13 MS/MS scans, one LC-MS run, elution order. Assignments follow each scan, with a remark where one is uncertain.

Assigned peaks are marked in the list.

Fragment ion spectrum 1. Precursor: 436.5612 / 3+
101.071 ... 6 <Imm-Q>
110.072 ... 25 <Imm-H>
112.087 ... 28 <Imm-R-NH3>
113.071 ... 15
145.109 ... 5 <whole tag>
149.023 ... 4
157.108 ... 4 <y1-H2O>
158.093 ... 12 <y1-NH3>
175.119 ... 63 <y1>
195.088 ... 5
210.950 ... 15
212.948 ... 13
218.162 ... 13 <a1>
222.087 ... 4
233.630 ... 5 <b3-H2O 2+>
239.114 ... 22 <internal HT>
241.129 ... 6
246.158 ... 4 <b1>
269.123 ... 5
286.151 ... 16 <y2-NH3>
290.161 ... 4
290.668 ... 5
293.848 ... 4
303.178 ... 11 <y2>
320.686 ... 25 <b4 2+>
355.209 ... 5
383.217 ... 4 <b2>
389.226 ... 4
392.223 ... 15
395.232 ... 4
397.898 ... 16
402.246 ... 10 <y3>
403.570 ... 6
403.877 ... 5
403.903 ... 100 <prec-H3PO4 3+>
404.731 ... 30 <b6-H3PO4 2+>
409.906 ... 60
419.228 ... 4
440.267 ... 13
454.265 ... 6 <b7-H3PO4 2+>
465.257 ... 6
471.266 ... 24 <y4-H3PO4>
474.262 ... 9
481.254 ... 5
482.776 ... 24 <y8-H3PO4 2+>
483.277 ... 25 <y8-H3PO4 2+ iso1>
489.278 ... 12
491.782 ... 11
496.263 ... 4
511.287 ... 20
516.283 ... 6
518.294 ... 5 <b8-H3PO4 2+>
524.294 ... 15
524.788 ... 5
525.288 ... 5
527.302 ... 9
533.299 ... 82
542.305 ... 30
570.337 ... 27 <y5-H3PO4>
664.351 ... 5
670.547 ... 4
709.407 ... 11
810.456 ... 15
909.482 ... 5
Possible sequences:
1) (itraq4)-THTRVS(ph)VQR (0.95)
2) (itraq4)-THT(ph)RVSVQR (0.05)
Positional isomers that this scan does not fully resolve.
Precursor mass error: -0.8 ppm | Bonds covered: 6 of 8

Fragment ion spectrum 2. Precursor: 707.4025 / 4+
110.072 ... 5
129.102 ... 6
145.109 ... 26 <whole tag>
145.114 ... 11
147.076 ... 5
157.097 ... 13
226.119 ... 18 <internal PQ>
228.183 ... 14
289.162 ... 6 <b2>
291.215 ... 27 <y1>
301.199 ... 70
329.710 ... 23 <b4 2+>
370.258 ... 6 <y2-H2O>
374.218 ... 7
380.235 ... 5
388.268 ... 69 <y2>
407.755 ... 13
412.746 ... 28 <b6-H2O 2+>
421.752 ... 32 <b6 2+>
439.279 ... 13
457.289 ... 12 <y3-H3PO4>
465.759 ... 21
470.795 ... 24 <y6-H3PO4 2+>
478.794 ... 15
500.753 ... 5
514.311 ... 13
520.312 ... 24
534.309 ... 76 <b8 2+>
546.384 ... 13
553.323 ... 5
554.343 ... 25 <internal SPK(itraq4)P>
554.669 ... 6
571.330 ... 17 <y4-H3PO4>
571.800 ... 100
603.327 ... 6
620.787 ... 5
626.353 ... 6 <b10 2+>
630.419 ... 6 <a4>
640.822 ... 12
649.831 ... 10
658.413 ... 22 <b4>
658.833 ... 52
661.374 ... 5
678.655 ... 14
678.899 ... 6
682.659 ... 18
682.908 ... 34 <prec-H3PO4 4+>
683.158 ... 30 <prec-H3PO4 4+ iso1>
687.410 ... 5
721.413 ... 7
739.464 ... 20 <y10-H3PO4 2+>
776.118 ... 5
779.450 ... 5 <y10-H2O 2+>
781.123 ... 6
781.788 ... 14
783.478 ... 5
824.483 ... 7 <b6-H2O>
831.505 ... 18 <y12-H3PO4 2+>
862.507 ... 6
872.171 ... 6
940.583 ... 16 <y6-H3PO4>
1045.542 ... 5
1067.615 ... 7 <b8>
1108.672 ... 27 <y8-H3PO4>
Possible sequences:
1) (itraq4)-GSPK(itraq4)PSPQPSPK(itraq4)PAPK(itraq4)NS(ph)PK(itraq4) (0.99)
Precursor mass error: +1.2 ppm | Bonds covered: 7 of 19

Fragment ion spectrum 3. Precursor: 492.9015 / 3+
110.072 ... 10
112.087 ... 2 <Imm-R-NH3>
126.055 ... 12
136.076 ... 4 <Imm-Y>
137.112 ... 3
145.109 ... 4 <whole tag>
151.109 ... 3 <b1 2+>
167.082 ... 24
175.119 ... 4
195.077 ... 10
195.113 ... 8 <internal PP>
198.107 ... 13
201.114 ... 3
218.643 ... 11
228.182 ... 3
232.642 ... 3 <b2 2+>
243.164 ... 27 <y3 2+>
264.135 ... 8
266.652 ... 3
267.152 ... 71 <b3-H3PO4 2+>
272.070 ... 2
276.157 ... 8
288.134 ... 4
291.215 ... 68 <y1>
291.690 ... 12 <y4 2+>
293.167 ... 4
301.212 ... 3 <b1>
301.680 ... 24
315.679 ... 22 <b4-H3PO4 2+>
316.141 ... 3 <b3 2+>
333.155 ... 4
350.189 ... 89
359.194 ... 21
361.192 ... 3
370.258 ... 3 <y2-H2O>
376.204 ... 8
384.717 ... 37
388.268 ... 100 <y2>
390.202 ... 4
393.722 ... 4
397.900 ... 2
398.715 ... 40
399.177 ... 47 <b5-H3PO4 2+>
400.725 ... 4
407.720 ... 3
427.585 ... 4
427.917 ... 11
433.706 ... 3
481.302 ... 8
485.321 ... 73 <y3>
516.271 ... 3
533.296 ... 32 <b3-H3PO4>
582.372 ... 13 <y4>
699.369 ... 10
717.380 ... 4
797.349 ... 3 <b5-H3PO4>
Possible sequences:
1) (itraq4)-RYS(ph)PS(ph)PPPK(itraq4) (0.99)
Precursor mass error: +0.5 ppm | Bonds covered: 7 of 8

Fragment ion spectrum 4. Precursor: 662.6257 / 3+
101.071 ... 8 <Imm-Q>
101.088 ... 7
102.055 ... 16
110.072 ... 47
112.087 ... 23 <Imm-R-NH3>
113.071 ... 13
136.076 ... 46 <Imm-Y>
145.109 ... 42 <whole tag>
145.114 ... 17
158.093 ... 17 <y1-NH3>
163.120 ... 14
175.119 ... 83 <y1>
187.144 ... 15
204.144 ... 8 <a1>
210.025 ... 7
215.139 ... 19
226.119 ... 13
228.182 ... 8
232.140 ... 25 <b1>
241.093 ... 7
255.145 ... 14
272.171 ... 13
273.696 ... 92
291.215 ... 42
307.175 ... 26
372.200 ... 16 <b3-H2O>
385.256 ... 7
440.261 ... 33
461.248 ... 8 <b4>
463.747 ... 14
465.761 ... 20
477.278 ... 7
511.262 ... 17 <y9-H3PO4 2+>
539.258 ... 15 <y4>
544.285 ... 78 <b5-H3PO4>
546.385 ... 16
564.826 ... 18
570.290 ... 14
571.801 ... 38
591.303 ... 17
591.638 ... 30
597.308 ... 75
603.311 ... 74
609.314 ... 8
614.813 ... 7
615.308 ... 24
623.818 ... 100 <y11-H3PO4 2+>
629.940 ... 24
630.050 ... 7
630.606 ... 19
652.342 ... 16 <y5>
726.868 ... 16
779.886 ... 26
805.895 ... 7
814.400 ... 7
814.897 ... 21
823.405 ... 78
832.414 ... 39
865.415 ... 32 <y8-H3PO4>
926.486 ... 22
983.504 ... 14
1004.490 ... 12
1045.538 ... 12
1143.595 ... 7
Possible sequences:
1) (itraq4)-SGTAT(ph)PQRSGS(ph)ISNYR (0.55)
2) (itraq4)-SGTAT(ph)PQRS(ph)GSISNYR (0.40)
Positional isomers that this scan does not fully resolve.

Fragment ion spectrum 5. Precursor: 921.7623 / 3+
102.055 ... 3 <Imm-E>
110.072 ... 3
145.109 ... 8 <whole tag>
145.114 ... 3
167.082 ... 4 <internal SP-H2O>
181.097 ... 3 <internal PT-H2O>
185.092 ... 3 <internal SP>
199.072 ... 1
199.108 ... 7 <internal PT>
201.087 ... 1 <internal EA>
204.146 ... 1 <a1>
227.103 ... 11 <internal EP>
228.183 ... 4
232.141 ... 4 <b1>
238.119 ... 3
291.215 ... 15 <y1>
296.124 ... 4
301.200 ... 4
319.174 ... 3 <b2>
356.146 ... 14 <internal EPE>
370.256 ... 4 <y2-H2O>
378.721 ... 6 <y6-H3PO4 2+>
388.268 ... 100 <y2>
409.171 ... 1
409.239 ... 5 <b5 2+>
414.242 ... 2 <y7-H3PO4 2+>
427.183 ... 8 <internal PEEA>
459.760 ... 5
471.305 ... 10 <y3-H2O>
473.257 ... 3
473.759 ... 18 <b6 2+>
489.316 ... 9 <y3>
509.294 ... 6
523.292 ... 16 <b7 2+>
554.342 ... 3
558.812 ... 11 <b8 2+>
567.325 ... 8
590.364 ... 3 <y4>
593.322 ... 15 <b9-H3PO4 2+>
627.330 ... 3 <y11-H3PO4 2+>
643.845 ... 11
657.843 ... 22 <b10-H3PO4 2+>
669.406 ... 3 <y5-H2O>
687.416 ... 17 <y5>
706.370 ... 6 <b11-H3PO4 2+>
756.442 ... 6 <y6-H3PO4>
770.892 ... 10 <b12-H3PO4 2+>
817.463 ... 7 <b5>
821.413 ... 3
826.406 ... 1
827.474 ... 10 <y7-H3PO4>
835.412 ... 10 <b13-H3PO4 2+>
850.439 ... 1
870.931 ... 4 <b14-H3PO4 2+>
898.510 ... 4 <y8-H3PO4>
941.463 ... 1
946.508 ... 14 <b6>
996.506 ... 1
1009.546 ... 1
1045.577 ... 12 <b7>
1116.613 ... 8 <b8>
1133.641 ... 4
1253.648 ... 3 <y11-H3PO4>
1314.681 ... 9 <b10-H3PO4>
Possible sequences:
1) (itraq4)-SSPK(itraq4)EEVAS(ph)EPEEAAS(ph)PTTPK(itraq4) (0.99)
Precursor mass error: -0.5 ppm | Bonds covered: 11 of 20

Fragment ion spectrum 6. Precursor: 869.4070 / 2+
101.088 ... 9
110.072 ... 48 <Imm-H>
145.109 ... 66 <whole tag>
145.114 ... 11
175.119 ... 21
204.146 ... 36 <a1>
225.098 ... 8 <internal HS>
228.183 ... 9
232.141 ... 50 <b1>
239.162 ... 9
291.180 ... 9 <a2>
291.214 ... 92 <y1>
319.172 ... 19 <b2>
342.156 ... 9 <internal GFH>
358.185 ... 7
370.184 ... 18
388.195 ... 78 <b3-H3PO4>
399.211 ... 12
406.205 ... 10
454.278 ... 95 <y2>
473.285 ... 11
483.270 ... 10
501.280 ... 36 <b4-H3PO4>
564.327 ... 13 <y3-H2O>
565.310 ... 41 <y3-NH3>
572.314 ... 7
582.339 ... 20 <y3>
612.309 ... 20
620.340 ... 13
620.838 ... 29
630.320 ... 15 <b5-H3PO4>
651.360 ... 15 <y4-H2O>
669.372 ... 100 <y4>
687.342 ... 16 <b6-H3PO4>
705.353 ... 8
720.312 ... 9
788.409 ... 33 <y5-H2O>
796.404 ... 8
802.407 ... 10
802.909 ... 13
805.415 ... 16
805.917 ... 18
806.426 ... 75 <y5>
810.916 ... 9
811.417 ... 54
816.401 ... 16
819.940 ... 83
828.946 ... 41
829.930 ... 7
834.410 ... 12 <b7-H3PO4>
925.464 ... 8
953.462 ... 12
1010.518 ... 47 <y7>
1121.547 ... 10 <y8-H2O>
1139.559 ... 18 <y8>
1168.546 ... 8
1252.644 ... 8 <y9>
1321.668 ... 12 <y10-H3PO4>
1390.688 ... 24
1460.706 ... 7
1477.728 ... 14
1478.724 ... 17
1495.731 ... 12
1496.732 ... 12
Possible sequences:
1) (itraq4)-SSS(ph)LEGFHSQYK(itraq4) (0.99)
Precursor mass error: -1.2 ppm | Bonds covered: 10 of 11

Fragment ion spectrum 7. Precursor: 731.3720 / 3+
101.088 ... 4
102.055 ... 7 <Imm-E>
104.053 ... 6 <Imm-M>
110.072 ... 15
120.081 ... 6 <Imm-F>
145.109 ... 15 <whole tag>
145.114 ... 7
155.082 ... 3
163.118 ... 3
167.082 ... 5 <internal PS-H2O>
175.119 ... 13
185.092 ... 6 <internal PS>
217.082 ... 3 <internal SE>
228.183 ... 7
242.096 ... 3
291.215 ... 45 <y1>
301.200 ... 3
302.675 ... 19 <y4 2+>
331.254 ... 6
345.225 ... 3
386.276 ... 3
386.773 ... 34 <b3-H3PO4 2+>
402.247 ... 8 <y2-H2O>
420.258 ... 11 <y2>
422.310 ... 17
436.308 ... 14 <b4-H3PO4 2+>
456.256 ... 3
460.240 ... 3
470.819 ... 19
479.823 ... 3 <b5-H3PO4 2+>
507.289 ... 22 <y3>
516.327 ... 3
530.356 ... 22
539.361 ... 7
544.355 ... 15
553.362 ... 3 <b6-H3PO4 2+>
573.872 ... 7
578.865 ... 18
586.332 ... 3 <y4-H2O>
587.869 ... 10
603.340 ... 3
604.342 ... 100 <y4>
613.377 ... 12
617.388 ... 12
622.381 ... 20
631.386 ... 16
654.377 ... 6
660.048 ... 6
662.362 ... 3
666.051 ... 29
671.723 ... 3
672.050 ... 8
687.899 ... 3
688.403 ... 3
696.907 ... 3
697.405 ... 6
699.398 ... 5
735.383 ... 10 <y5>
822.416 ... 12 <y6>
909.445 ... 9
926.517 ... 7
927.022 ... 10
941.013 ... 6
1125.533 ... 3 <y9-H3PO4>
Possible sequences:
1) (itraq4)-K(itraq4)K(itraq4)T(ph)VSFS(ph)SMPSEK(itraq4) (0.80)
2) (itraq4)-K(itraq4)K(itraq4)T(ph)VS(ph)FSSMPSEK(itraq4) (0.15)
3) (itraq4)-K(itraq4)K(itraq4)T(ph)VSFSS(ph)MPSEK(itraq4) (0.05)
Positional isomers that this scan does not fully resolve.

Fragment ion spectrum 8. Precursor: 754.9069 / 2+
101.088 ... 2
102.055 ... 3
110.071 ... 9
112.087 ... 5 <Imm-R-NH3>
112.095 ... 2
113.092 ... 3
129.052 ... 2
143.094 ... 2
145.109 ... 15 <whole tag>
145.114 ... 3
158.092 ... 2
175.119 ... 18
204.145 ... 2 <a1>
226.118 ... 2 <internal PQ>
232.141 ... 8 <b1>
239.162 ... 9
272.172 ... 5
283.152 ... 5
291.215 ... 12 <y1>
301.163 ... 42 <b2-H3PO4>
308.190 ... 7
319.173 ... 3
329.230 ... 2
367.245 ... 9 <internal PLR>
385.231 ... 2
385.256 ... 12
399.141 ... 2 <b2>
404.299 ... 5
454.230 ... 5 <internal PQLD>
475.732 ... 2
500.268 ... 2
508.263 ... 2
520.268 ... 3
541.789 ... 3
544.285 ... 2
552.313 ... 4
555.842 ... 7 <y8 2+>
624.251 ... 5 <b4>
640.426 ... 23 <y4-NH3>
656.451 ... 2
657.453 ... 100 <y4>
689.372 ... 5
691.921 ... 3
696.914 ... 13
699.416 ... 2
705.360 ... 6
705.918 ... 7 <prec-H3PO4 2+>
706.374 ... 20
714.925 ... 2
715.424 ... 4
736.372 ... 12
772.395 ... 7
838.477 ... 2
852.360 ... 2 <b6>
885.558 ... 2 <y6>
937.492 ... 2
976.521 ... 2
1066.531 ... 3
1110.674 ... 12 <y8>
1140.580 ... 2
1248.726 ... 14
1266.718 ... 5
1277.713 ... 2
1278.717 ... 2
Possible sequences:
1) (itraq4)-SS(ph)PQLDPLRK(itraq4) (0.95)
Precursor mass error: -0.7 ppm | Bonds covered: 5 of 9

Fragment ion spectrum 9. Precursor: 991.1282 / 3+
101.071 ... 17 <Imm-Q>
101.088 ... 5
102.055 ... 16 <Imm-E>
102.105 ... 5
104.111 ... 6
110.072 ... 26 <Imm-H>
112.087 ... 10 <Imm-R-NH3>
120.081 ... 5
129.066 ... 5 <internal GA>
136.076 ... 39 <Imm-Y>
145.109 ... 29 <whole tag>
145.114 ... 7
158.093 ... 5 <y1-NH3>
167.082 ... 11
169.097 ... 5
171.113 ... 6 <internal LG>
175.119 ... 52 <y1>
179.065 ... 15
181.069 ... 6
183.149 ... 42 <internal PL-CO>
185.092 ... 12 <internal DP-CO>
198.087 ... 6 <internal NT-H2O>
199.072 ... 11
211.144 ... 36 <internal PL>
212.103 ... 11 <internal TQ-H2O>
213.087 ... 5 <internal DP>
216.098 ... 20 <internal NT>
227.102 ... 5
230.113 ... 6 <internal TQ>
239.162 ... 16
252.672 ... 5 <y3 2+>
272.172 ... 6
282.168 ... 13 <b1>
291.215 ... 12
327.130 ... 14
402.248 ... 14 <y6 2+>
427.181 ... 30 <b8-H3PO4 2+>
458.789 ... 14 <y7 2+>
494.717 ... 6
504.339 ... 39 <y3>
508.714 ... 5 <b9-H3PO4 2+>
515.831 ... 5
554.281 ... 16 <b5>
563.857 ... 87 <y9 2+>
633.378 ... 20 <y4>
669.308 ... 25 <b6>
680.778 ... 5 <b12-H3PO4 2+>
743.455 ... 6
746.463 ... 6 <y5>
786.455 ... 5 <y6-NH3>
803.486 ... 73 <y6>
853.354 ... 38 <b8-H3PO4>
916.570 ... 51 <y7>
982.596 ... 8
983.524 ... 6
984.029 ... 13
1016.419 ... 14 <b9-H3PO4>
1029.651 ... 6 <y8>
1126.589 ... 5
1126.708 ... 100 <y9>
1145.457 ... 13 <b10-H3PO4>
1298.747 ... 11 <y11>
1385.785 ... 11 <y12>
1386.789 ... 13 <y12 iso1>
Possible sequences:
1) (itraq4)-HGSGADS(ph)DYENTQSGDPLLGLEGK(itraq4)R (0.99)
Precursor mass error: +0.9 ppm | Bonds covered: 13 of 24

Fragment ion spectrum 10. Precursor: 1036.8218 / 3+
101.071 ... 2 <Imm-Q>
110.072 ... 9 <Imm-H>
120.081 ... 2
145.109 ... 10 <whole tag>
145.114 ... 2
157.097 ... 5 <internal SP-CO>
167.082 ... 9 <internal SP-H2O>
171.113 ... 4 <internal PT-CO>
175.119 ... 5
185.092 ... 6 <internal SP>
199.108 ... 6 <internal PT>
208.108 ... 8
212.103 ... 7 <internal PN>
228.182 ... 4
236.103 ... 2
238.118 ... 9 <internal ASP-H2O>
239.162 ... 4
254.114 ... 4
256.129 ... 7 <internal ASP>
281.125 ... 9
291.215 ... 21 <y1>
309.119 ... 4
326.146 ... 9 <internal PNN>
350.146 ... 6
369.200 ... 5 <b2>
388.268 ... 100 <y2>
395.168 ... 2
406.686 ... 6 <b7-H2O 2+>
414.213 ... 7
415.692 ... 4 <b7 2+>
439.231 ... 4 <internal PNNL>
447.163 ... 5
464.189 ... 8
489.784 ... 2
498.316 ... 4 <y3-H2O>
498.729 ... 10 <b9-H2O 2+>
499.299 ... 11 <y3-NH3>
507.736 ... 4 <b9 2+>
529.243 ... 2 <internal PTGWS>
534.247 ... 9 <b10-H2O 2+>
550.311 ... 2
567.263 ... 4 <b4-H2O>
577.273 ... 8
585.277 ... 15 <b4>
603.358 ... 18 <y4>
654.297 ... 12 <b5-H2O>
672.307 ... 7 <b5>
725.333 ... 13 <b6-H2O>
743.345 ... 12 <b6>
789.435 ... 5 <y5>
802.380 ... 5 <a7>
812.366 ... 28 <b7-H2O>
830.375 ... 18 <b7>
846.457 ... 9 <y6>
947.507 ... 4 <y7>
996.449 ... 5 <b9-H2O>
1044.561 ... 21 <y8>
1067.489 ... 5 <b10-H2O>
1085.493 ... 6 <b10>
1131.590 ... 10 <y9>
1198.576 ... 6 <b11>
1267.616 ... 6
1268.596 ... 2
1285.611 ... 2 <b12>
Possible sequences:
1) (itraq4)-SHSESASPSALSSS(ph)PNNLSPTGWSQPK(itraq4) (0.75)
2) (itraq4)-SHSESASPSALSS(ph)SPNNLSPTGWSQPK(itraq4) (0.15)
Positional isomers that this scan does not fully resolve.

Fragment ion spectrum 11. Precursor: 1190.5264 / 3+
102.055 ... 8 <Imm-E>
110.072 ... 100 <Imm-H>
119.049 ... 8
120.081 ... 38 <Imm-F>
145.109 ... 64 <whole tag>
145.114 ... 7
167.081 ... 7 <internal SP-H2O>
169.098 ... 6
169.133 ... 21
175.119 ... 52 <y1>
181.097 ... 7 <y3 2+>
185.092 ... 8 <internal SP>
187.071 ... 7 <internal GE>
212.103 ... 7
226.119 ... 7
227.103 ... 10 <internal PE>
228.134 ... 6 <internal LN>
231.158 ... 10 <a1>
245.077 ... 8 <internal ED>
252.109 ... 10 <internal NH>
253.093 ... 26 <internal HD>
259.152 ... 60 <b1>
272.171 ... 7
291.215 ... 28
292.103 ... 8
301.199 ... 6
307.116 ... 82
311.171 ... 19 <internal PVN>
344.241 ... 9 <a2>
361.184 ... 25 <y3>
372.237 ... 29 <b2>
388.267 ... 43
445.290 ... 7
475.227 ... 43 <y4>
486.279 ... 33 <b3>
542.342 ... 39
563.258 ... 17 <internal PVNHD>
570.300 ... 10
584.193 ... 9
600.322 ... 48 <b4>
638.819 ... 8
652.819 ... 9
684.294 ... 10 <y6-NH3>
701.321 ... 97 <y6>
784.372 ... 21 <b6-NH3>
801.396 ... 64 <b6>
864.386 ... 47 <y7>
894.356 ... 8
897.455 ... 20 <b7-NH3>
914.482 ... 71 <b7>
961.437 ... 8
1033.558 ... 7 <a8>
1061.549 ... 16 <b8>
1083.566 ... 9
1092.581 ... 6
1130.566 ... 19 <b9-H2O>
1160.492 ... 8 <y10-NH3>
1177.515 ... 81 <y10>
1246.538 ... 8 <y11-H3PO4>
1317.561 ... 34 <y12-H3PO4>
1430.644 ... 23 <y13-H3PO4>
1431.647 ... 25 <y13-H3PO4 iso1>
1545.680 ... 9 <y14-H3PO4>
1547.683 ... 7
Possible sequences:
1) (itraq4)-NLNNSNLFSPVNHDSEDLAS(ph)PSEYPENGER (0.98)
Precursor mass error: +2.0 ppm | Bonds covered: 13 of 29

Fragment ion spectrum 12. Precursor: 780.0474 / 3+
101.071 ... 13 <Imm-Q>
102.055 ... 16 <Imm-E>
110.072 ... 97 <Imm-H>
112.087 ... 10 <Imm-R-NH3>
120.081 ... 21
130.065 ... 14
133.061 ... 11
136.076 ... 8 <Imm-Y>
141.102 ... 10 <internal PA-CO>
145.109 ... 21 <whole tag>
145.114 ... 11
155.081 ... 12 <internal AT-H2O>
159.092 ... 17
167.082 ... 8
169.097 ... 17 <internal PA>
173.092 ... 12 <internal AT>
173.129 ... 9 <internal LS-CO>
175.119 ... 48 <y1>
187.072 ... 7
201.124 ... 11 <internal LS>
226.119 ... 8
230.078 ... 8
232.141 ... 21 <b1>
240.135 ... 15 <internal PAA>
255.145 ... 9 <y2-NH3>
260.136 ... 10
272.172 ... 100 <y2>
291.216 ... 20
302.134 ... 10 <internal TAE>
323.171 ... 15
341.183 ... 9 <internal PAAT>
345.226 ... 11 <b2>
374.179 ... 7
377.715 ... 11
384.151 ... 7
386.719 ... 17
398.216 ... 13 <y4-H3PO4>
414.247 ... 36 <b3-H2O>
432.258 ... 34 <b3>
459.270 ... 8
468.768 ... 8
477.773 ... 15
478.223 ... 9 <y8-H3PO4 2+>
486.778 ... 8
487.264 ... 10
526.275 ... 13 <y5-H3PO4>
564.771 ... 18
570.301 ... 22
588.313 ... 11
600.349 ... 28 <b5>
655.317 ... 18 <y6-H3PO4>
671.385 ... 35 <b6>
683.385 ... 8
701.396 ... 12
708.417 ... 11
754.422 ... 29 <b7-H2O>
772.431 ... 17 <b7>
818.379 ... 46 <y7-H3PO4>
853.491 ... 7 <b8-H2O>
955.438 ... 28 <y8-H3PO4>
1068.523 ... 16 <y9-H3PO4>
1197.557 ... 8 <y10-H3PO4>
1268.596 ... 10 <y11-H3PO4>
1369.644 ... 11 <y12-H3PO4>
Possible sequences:
1) (itraq4)-SLSPAATVTAELHYEQGS(ph)PR (0.99)
Precursor mass error: +3.4 ppm | Bonds covered: 8 of 19

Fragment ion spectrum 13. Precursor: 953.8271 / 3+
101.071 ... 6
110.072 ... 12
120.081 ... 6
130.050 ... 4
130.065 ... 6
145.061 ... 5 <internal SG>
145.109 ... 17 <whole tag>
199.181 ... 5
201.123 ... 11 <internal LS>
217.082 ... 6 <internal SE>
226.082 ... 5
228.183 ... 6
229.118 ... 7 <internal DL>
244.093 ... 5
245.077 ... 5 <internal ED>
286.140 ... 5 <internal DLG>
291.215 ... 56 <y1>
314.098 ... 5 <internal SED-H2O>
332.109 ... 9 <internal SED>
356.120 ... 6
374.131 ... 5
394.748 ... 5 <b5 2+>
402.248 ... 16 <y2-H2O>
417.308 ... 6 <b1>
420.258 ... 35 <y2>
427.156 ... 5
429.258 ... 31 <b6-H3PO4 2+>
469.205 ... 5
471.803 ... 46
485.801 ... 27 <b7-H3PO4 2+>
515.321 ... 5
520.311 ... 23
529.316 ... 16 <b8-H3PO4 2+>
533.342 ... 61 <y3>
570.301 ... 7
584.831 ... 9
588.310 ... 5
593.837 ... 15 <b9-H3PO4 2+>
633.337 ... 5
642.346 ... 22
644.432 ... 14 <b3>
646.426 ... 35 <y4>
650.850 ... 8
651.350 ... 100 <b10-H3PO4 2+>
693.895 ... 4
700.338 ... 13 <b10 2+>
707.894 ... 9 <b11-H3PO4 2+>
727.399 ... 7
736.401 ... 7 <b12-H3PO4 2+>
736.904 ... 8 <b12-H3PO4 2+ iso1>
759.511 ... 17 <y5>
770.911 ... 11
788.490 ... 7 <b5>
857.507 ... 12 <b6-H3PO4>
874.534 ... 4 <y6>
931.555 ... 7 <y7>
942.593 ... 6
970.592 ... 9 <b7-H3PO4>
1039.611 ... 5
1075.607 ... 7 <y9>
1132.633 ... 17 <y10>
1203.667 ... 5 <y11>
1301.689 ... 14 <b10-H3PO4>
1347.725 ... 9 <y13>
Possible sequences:
1) (itraq4)-K(itraq4)LNSGS(ph)LSEDLGSAGGSGDIILEK(itraq4) (0.98)
Precursor mass error: -1.6 ppm | Bonds covered: 15 of 23

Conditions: The sample analysed here came from Mus musculus. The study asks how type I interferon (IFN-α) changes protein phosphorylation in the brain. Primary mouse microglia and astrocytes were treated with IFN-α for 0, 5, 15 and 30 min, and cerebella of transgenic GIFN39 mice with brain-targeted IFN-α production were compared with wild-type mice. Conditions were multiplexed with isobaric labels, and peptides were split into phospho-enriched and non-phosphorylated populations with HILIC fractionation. The sample: material: primary astrocytes; extract: singly phosphorylated peptides; fraction: 2. Proteins were proteolysed with trypsin. Which instrument? Q Exactive.